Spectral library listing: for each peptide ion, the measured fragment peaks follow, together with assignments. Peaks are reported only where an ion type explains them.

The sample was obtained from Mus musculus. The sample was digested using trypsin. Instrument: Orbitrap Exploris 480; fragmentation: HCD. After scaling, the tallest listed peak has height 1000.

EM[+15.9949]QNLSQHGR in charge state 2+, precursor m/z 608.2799
110.072|131 [H immonium]
175.119|268 [y1]
213.087|140 [b2-CH4SO]
232.140|406 [y2]
259.074|263 [b2-H2O]
276.100|100 [internal M[+15.9949]Q]
277.084|102 [b2]
369.201|346 [y3]
387.137|138 [b3-H2O]
461.235|178 [y8-H2O++]
461.730|180 [y8-NH3++]
480.225|78 [y4-NH3]
497.263|171 [y4]
584.289|1000 [y5]
599.273|129 [parent-H2O++]
614.260|118 [b5-H2O]
697.370|360 [y6]
811.417|385 [y7]
922.454|170 [y8-NH3]
939.472|397 [y8]
Probability correct: 99%

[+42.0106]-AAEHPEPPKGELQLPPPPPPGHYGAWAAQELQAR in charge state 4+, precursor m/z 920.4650
110.071|414 [H immonium]
167.118|92 [internal PP-CO]
175.119|66 [y1]
195.112|165 [internal PP]
242.149|59 [internal LQ]
423.197|87 [a4]
451.192|397 [b4]
486.242|51 [internal PPPGH]
487.302|61 [y4]
593.280|47 [b11++]
616.340|60 [y5]
649.313|91 [internal PPPGHY]
649.823|49 [b12++]
677.287|361 [b6]
681.679|65 [y19+++]
705.342|83 [b13-NH3++]
713.852|113 [b13++]
714.029|107 [y20+++]
714.357|229 [y20+++ isotope]
744.397|91 [y6]
761.389|50 [b14-H2O++]
761.886|55 [b14-NH3++]
770.392|181 [b14++]
815.434|199 [y7]
818.919|48 [b15++]
819.417|55 [b15++ isotope]
827.907|69 [y15++]
867.447|47 [b16++]
876.434|547 [y16++]
886.472|184 [y8]
924.960|602 [y17++]
973.485|1000 [y18++]
999.487|47 [b9]
1022.015|331 [y19++]
1070.546|268 [y20++]
1143.588|49 [y10]
1200.616|188 [y11]
1363.674|97 [y12]
1426.700|63 [b13]
1511.781|52 [a14]
1539.781|170 [b14]
1654.815|57 [y15]
1751.872|59 [y16]
Probability correct: 99%

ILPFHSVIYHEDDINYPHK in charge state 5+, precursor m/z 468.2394
110.071|1000 [H immonium]
120.081|187 [F immonium]
129.102|369 [y1-H2O]
130.087|82 [y1-NH3]
136.076|815 [Y immonium]
147.113|134 [y1]
191.118|102 [y3++]
199.180|691 [a2]
207.124|96 [internal PH-CO]
225.098|76 [internal HS]
227.176|127 [b2]
235.119|442 [internal PH]
257.141|72 [internal FH-CO]
266.160|131 [y2-H2O]
284.171|305 [y2]
285.136|156 [internal FH]
301.129|75 [internal YH]
363.216|109 [y3-H2O]
381.221|522 [y3]
497.163|159 [internal HEDD]
544.283|132 [y4]
622.964|100 [y15+++]
634.286|111 [y10++]
641.309|102 [y5-NH3]
658.331|169 [y5]
681.371|90 [internal PFHSVI]
1130.507|78 [y9]
Probability correct: 99%

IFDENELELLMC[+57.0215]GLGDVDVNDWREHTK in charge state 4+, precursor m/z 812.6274
110.071|250 [H immonium]
120.081|667 [F immonium]
129.102|317 [y1-H2O]
133.043|308 [C(cam) immonium]
147.113|332 [y1]
233.164|223 [a2]
748.310|204 [b6]
785.864|568 [y13++]
786.365|613 [y13++ isotope]
843.391|199 [b7-H2O]
856.440|394 [y6]
862.406|196 [y15-NH3++]
870.918|431 [y15++]
871.417|520 [y15++ isotope]
942.427|203 [y16-NH3++]
950.934|494 [y16++]
951.435|636 [y16++ isotope]
990.451|590 [b8]
1016.452|916 [y17++]
1085.514|259 [y8]
1103.531|296 [b9]
1129.533|1000 [y19++]
1184.580|222 [y9]
1299.606|203 [y10]
Probability correct: 99%

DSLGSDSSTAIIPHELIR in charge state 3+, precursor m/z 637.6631
110.071|575 [H immonium]
175.072|114 [a2]
175.119|426 [y1]
203.065|173 [b2]
288.204|134 [y2]
298.140|100 [b3-H2O]
382.724|91 [y6++]
401.287|92 [y3]
667.391|95 [y5]
764.442|1000 [y6]
860.507|99 [y7-NH3]
877.533|285 [y7]
990.620|194 [y8]
1061.650|142 [y9]
1162.701|103 [y10]
Probability correct: 99%